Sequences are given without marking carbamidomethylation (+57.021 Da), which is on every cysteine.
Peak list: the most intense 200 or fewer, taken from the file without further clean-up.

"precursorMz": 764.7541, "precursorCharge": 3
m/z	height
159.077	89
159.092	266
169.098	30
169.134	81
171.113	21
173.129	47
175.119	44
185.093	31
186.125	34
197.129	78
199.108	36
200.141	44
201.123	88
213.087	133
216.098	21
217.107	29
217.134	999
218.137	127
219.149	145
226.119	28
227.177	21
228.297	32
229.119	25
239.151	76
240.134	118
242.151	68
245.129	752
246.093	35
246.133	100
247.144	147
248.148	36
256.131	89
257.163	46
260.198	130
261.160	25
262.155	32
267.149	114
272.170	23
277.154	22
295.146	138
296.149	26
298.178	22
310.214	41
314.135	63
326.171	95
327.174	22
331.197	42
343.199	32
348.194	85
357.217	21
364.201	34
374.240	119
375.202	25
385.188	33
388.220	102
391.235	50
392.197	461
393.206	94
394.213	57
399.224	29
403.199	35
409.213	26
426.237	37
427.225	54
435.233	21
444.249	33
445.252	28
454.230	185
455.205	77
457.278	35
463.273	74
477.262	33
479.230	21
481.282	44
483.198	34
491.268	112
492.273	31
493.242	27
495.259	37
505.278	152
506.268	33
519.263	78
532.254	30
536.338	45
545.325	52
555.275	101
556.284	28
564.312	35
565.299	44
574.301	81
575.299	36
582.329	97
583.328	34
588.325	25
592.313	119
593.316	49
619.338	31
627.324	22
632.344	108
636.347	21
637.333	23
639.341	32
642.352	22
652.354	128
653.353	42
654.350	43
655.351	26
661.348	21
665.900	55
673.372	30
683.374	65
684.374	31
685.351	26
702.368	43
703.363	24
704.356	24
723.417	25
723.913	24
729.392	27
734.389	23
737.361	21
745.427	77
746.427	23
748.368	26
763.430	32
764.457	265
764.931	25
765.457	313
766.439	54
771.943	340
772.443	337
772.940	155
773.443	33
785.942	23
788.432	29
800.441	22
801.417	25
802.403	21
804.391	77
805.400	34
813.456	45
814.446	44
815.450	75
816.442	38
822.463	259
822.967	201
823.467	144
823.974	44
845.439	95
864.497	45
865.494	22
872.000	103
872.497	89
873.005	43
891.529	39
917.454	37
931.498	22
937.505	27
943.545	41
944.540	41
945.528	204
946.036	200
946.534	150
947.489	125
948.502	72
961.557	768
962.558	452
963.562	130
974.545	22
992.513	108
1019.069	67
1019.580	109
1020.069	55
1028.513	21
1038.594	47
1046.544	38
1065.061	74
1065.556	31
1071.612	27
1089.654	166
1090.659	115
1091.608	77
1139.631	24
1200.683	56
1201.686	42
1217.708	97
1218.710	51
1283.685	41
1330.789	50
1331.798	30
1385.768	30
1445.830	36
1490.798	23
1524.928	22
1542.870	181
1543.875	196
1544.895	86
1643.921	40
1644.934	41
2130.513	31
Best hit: SAPFFVTPDLQKPVLFMNIK - 0.99
Mods: none | Molecular formula: C110H170N24O27S | Precursor error: +0.7 ppm | Matched intensity: 48% | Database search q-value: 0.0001 | Protein match: Serpin domain-containing protein (693100, A0A8R2QXL9) | Position in protein: 253-272 | Species: Bombyx mori | Observed mass: 2291.240 Da
Marked peaks: b2+ = 159.077; b3+ = 256.131; y2+ = 260.198; int VTP = 298.178; int PVL = 310.214; int TPD = 314.135; int PDL = 326.171; int PDL M+1 = 327.174; int FVT = 348.194; y3-NH3+ = 357.217; y3+ = 374.240; a4+ = 375.202; b4-H2O+ = 385.188; int PFF = 392.197; int FFV = 394.213; b4+ = 403.199; int PDLQ = 454.230; int PVLF = 457.278; y8++ = 481.282; int PFFV = 491.268; int PFFV M+1 = 492.273; int FFVT = 495.259; y4+ = 505.278; b5-H2O+ = 532.254; y9++ = 545.325; int PDLQK = 582.329; int PDLQK M+1 = 583.328; int PVLFM = 588.325; int PFFVT = 592.313; int PFFVT M+1 = 593.316; y5+ = 652.354; y5+ M+1 = 653.353; y11++ = 665.900; int PVLFMN = 702.368; y12++ = 723.417; y12++ M+1 = 723.913; y13++ = 771.943; y13++ M+1 = 772.443; y13++ M+2 = 772.940; y13++ M+3 = 773.443; y14-H2O++ = 813.456; y14++ = 822.463; y14++ M+1 = 822.967; y14++ M+2 = 823.467; y14++ M+3 = 823.974; y7+ = 864.497; y7+ M+1 = 865.494; y15++ = 872.000; y15++ M+1 = 872.497; y15++ M+2 = 873.005; y8-NH3+ = 944.540; y16++ = 945.528; y16++ M+1 = 946.036; y16++ M+2 = 946.534; y8+ = 961.557; y8+ M+1 = 962.558; y8+ M+2 = 963.562; y17++ = 1019.069; b19-NH3++ = 1065.061; b19-NH3++ M+1 = 1065.556; y9+ = 1089.654; y9+ M+1 = 1090.659; y10-NH3+ = 1200.683; y10-NH3+ M+1 = 1201.686; y10+ = 1217.708; y10+ M+1 = 1218.710; y11+ = 1330.789; y11+ M+1 = 1331.798; y12+ = 1445.830; y13+ = 1542.870; y13+ M+1 = 1543.875; y14+ = 1643.921; y14+ M+1 = 1644.934

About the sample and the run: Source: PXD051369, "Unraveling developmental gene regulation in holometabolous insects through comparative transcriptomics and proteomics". Organism(s): Bombyx mori. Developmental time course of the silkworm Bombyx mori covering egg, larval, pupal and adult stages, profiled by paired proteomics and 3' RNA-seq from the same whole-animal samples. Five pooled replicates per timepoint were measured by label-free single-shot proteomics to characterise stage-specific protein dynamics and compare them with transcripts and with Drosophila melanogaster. Cryo-milled whole animals lysed in LDS/DTT, short NuPAGE gel run, in-gel trypsin digestion, C18 StageTips; 50 cm C18 nanoLC, Orbitrap Exploris 480, positive mode, top-20 DDA; MaxQuant LFQ. Sample conditions: material: whole animal; time: egg, freshly laid (white); stage: egg. For digestion, trypsin was used. Spectra were acquired by HCD fragmentation; the instrument was Orbitrap Exploris 480.